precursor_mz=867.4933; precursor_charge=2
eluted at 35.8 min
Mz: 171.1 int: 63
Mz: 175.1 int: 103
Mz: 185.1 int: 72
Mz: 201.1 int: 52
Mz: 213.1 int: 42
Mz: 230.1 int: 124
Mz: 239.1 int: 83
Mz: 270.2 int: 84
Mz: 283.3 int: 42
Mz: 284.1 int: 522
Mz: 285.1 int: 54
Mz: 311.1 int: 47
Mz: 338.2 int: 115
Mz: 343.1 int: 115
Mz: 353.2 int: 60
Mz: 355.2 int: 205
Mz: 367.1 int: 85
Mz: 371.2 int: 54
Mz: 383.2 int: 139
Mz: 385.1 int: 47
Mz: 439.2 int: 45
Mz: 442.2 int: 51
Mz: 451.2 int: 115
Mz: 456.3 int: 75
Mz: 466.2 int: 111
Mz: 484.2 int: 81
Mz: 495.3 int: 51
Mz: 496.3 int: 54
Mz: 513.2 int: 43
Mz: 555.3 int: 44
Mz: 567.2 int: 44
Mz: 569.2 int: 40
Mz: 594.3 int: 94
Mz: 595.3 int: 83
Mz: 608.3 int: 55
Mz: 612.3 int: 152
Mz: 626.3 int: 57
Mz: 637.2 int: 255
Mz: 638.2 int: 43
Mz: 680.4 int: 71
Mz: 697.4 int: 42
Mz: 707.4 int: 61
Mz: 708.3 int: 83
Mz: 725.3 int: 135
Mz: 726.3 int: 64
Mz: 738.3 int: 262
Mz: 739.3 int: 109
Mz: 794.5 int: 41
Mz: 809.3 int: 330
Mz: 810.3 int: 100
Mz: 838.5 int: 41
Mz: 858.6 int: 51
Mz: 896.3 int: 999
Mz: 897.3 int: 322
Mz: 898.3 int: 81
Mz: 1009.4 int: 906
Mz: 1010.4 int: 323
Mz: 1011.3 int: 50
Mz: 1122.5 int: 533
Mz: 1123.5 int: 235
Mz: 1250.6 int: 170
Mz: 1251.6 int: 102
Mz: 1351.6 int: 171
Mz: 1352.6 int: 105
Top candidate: LGLVTQLLSATGELYR - 99%
Chemical formula: C78H132N20O24
Error: -0.2 ppm
From protein: LD23158p (Dmel\CG2247, Q9VYW5)
Protein's organism: Drosophila melanogaster
Measured neutral mass: 1732.972 Da
Matched peaks: y1 at 175.1; y2 at 338.2; y3 at 451.2; y5 at 637.2; y6 at 738.3; y7 at 809.3; y8 at 896.3; y9 at 1009.4; y10 at 1122.5; y11 at 1250.6; y12 at 1351.6; b2 at 171.1; b3 at 284.1; b4 at 383.2; b5 at 484.2; b6 at 612.3; b7 at 725.3; b8 at 838.5; y9-H2O²⁺ at 496.3; b5-H2O at 466.2; b6-H2O at 594.3; b7-H2O at 707.4; b7-NH3 at 708.3; a4 at 355.2; a5 at 456.3; a7 at 697.4; parent-H2O²⁺ at 858.6; y5 iso1 at 638.2; b7 iso1 at 726.3; y6 iso1 at 739.3; y7 iso1 at 810.3; y8 iso1 at 897.3; y9 iso1 at 1010.4; y10 iso1 at 1123.5; y11 iso1 at 1251.6; y12 iso1 at 1352.6

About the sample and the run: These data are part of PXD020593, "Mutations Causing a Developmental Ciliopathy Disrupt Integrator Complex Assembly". Organisms in this study: Drosophila melanogaster and Homo sapiens. Protein cleavage by trypsin. Spectra were acquired on Orbitrap Fusion. Fragment masses are of low resolution, good to about 0.5 m/z.